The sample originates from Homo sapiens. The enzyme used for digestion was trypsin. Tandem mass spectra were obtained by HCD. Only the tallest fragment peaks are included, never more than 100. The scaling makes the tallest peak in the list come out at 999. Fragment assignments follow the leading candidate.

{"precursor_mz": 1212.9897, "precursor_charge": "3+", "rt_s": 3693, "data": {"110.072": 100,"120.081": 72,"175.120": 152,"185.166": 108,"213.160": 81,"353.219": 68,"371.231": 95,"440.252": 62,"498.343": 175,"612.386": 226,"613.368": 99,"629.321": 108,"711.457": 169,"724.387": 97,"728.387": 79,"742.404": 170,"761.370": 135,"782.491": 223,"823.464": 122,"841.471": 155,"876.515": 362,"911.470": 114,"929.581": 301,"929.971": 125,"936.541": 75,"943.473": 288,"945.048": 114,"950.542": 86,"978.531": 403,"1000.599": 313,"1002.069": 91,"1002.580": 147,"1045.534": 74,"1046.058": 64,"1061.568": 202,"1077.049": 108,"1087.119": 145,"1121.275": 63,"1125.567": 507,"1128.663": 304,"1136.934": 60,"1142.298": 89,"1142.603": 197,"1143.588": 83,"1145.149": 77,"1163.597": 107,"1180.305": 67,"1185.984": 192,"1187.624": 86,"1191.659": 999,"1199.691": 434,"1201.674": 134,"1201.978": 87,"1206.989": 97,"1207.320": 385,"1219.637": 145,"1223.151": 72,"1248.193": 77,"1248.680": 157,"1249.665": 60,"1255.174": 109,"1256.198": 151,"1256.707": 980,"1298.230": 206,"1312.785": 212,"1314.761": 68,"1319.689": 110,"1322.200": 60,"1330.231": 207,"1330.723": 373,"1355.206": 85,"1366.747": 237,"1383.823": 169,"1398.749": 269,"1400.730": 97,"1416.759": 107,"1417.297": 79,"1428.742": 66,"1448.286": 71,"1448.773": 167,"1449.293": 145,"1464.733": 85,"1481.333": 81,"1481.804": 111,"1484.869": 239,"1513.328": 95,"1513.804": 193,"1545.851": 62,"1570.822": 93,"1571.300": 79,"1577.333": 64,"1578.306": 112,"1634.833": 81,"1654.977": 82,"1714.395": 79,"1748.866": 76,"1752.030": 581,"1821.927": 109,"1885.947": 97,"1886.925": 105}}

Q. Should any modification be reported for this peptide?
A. Yes (oxidation on M10).

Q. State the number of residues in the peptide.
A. It contains 34 residues.

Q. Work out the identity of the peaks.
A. 175.120 [y1 +R]; 498.343 [y4 +PLL]; 612.386 [y5 +N]; 711.457 [y6 +V]; 782.491 [y7 +A]; 1000.599 [y9 +AF]; 1128.663 [y10 +Q]; 1199.691 [y11 +A]; 1312.785 [y12 +L]; 1383.823 [y13 +A]; 1484.869 [y14 +T]; 1654.977 [y16 +GI]; 1752.030 [y17 +P]; 876.515 [y17++]; 945.048 [y18++ +H]; 1002.069 [y19++ +N]; 1087.119 [y21++ +GI]; 1256.707 [y24++ +PQN]; 1330.231 [y25++ +M(ox)]; 1398.749 [y26++ +H]; 1448.286 [y27++ +V]; 1577.333 [y29++ +EE]; 213.160 [b2 +VI]; 371.231 [b4 +GT]; 742.404 [b7 +LEE]; 841.471 [b8 +V]; 978.531 [b9 +H]; 1125.567 [b10 +M(ox)]; 1464.733 [b13 +PQN]; 761.370 [b14++ +G]; 1634.833 [b15 +I]; 1748.866 [b16 +N]; 1885.947 [b17 +H]; 943.473 [b17++]; 1077.049 [b20++ +PGI]; 1219.637 [b23++ +TAL]; 936.541 [y18-NH3++]; 1248.193 [y24-NH3++]; 1366.747 [y26-CH4SO++]; 353.219 [b4-H2O]; 724.387 [b7-H2O]; 823.464 [b8-H2O]; 1061.568 [b10-CH4SO]; 1400.730 [b13-CH4SO]; 1821.927 [b17-CH4SO]; 185.166 [a2]; 950.542 [a9]; 1191.659 [precursor-CH4SO+++]; 1206.989 [precursor-H2O+++]; 1207.320 [precursor-NH3+++]; 440.252 [internal PGITA]; 110.072 [immonium H]; 120.081 [immonium F]; 1002.580 [y19++ isotope]; 1330.723 [y25++ isotope]

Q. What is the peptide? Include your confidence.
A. VIGTLEEVHM(ox)PQNGINHPGITALAQAFAVNPLLR (prob. 0.99)

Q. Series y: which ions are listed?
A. y1, y4, y5, y6, y7, y9, y10, y11, y12, y13, y14, y16, y17, y18, y19, y21, y24, y25, y26, y27 and y29.

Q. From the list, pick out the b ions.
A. b2, b4, b7, b8, b9, b10, b13, b14, b15, b16, b17, b20 and b23.